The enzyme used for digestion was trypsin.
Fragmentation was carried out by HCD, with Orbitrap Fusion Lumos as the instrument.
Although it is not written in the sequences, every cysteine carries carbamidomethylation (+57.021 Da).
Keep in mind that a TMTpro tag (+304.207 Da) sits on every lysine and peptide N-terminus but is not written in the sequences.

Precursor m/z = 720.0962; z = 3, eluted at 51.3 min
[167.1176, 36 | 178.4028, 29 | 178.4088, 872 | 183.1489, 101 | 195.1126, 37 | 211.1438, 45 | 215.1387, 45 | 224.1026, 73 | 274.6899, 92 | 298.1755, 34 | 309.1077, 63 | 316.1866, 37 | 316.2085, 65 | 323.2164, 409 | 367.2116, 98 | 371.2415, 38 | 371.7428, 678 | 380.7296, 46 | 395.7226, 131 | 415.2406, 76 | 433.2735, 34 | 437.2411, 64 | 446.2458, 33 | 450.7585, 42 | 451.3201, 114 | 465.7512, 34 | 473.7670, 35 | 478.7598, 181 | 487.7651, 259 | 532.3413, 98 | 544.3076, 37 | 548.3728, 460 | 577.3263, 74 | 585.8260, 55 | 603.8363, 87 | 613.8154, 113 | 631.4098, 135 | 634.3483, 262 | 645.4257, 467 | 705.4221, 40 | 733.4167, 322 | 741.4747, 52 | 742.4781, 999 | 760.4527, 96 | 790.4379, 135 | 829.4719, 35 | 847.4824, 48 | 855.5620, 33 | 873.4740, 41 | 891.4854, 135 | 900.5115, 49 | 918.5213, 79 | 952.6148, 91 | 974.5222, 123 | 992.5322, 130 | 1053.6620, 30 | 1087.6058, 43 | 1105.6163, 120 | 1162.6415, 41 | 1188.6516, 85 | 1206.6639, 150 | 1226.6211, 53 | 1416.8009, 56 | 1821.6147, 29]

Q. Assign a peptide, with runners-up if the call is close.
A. GSGAGVGTTLTPLPPPK (prob. 99%)

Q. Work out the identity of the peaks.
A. 167.1176 [PP-CO internal], 183.1489 [PL-CO internal], 195.1126 [PP internal], 211.1438 [PL internal], 215.1387 [TL internal], 274.6899 [y2++], 298.1755 [TTL-H2O internal], 316.1866 [TTL internal], 323.2164 [y3++], 371.7428 [y4++], 451.3201 [y1], 548.3728 [y2], 577.3263 [b4], 634.3483 [b5], 645.4257 [y3], 705.4221 [a6], 733.4167 [b6], 742.4781 [y4], 790.4379 [b7], 855.5620 [y5], 873.4740 [b8-H2O], 891.4854 [b8], 952.6148 [y6], 974.5222 [b9-H2O], 992.5322 [b9], 1053.6620 [y7], 1087.6058 [b10-H2O], 1105.6163 [b10], 1188.6516 [b11-H2O], 1206.6639 [b11], 1416.8009 [b13]

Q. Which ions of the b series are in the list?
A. b4, b5, b6, b7, b8, b9, b10, b11 and b13.